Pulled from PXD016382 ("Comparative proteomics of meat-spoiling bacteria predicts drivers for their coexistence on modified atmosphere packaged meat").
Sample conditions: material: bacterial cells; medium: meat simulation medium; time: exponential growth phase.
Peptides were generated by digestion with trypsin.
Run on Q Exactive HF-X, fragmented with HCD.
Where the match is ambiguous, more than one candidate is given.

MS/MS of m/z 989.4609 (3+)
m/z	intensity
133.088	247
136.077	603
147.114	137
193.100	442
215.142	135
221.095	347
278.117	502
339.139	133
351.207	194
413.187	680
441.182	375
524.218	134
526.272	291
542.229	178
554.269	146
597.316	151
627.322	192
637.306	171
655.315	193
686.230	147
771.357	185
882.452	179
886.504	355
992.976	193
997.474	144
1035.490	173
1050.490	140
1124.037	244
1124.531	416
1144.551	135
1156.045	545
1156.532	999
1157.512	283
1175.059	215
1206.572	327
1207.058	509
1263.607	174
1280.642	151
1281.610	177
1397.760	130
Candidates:
1. GYGYITPDDGGEDVFVHFN[+0.9840]GIDM[+15.9949]VGFK, almost certain, 99%
Share of listed intensity explained: 71% | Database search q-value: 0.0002 | From protein: Cold-shock protein (KII88_01060, A0AB35FXI5) | Location: 14-40 | Protein's organism: Leuconostoc gelidum | Observed mass: 2965.361 Da | Residues whose order the peaks leave open: G1-Y2, P7-D8, G10-V16, G20-D22, M23-V24, G25-F26
Fragment ions: y21++ 1156.532; a4 413.187; immonium Y 136.077; y22++ 1207.058; b3 278.117; a2 193.100; y21-CH4SO++ 1124.531; b4 441.182; b2 221.095; a5 526.272; y22-CH4SO++ 1175.059; y3 351.207; y18++ 992.976; b6 655.315; a6 627.322; y8 882.452; y11 1281.610; y11-H2O 1263.607; b6-H2O 637.306; y5 597.316; b5 554.269; y9 997.474; y19++ 1050.490; y1 147.114; IT internal 215.142; y10 1144.551